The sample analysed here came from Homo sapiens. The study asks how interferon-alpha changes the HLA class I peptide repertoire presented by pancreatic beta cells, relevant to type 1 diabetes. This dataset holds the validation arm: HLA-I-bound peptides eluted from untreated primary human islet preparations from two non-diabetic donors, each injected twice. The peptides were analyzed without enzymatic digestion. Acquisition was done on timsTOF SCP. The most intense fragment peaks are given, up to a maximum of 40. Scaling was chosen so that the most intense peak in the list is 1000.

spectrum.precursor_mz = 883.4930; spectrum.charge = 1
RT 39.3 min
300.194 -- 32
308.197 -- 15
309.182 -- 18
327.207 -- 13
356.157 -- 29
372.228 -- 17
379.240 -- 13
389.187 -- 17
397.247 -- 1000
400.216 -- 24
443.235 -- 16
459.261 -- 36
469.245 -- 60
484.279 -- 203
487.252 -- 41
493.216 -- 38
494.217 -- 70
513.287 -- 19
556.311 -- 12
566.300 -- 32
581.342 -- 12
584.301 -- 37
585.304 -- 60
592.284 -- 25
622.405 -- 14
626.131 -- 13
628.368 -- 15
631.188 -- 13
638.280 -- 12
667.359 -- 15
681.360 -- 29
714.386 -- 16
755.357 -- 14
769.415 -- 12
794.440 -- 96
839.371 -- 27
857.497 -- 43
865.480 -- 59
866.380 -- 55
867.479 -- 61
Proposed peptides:
#1 GLSAASPPLA	99%
PTMs: none
Explained intensity: 73%
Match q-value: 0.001
Protein match: ProSAAS (PCSK1N, Q9UHG2)
Species: Homo sapiens
Precursor neutral mass: 882.486 Da
Order taken from the database: G1-A5
Ions assigned:
- 300.19: y3
- 397.25: y4
- 484.28: y5
- 400.22: b5
- 487.25: b6
- 584.30: b7
- 681.36: b8
- 794.44: b9
- 379.24: y4-H2O
- 469.25: b6-H2O
- 566.30: b7-H2O
- 372.23: a5
- 459.26: a6
- 556.31: a7
- 865.48: prec-H2O
- 308.20: internal-PPL